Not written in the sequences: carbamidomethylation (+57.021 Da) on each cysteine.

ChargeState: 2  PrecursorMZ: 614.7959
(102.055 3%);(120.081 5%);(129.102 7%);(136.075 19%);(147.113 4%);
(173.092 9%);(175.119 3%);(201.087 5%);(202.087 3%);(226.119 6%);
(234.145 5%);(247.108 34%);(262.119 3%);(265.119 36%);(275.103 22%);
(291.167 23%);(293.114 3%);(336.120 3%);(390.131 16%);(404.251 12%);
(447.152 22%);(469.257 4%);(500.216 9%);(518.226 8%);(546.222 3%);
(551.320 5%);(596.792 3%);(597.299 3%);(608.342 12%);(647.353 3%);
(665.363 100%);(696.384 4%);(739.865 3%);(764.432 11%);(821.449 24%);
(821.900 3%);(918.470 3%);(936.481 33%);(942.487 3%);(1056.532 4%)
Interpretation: EYDGVGGFIGSK (very high, 99%)
Mods: none | Theoretical neutral mass: 1227.5772 Da | Explained intensity: 78% | Backbone bonds with an ion: 10 of 11 | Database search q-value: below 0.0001 | Taxon: Pisum sativum | Observed mass: 1227.577 Da | Order taken from the database: E1-Y2
Peak annotations:
665.363: y(7)
265.119: a(2)
936.481: y(10)
821.449: y(9)
291.167: y(3)
275.103: b(2)-H2O
447.152: b(4)-H2O
136.075: Y immonium
390.131: b(3)-H2O
608.342: y(6)
404.251: y(4)
764.432: y(8)
129.102: y(1)-H2O
234.145: y(2)
551.320: y(5)
120.081: F immonium
147.113: y(1)
102.055: a(1)
336.120: internal YDG
293.114: b(2)
262.119: internal GGF
647.353: y(7)-H2O
546.222: b(5)-H2O
918.470: y(10)-H2O

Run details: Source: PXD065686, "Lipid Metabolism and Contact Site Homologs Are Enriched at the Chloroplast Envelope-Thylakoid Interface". Origin (species): Lathyrus oleraceus. Experimental condition: material: chloroplast membrane fraction; extract: sucrose gradient membrane fraction, in-gel tryptic digest. The protease here was trypsin. For these measurements the instrument was Orbitrap Eclipse.